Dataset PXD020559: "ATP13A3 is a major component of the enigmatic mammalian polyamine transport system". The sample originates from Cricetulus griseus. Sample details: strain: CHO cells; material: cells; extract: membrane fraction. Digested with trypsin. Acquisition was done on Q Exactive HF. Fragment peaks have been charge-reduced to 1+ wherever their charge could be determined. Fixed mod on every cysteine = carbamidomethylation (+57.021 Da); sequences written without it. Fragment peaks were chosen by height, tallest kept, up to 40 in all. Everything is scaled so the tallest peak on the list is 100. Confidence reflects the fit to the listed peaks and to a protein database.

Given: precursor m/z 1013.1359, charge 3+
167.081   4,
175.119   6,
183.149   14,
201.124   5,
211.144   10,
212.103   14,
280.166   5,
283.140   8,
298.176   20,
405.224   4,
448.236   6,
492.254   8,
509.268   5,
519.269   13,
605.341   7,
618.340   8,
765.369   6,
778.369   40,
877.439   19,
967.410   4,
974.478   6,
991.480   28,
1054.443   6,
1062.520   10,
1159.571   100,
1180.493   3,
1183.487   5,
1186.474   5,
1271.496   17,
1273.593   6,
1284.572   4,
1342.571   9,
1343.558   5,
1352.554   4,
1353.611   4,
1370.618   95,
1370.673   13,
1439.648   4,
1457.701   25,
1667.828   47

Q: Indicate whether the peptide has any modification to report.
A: No, nothing to report.

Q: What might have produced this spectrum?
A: SPGHILCCECGVPISPNPANVCVACLR
Estimated probability: 0.99
Also possible: none found

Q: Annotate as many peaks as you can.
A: b2-H2O = 167.081, y1 = 175.119, PI-CO internal = 183.149, IS internal = 201.124, PI internal = 211.144, PN internal = 212.103, PIS-H2O internal = 280.166, NPA internal = 283.140, PIS internal = 298.176, PGHI internal = 405.224, y3 = 448.236, b5 = 492.254, PISPN internal = 509.268, y4 = 519.269, b6 = 605.341, y5 = 618.340, b7 = 765.369, y6 = 778.369, y7 = 877.439, y8 = 991.480, b9 = 1054.443, y9 = 1062.520, y10 = 1159.571, b11 = 1271.496, b12-H2O = 1352.554, y12 = 1370.673, y13 = 1457.701, y15 = 1667.828